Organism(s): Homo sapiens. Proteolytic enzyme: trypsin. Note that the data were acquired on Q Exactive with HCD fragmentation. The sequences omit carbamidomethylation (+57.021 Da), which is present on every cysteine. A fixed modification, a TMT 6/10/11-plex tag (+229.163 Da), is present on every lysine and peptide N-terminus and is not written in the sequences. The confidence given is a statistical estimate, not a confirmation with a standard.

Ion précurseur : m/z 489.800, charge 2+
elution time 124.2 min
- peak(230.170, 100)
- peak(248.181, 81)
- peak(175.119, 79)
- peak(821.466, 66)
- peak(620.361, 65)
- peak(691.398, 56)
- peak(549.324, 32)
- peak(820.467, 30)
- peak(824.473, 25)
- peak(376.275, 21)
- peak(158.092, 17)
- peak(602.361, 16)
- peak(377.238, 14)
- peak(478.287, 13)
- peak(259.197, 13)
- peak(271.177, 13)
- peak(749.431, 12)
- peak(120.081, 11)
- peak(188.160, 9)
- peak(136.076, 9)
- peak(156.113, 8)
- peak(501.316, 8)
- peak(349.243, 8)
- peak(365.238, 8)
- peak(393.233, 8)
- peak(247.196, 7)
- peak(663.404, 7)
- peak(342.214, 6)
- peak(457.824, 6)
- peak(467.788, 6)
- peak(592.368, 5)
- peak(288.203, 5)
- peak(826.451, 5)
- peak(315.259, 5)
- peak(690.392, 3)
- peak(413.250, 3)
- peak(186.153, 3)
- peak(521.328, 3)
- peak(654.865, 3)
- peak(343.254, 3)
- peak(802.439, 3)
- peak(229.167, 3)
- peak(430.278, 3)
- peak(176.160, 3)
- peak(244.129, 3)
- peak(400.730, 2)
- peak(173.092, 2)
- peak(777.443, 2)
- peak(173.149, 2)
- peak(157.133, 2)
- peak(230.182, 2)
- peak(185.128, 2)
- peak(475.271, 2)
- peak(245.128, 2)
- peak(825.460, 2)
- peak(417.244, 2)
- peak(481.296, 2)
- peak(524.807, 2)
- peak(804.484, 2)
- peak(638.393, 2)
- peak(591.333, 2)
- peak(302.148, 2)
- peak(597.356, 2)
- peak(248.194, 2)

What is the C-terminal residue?
R (arginine).

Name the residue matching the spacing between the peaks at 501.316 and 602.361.
Subtraction gives 101.045, which matches the residue mass of threonine (T) (101.048).

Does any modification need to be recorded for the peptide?
The answer is no.

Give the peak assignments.
175.119 [y1], 288.203 [y2], 430.278 [y4], 501.316 [y5], 602.361 [y6], 377.238 [b1], 478.287 [b2], 549.324 [b3], 620.361 [b4], 691.398 [b5], 804.484 [b6], 158.092 [y1-17], 271.177 [y2-17], 342.214 [y3-17], 413.250 [y4-17], 349.243 [a1], 521.328 [a3], 592.368 [a4], 663.404 [a5], 157.133 [internal AL-28], 173.092 [internal TA], 185.128 [internal AL], 244.129 [internal TAA], 120.081 [Imm-F], 230.170 [cleaved tag]

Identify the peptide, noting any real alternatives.
- FTAAALR 0.99

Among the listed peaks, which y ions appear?
y1, y2, y4, y5 and y6.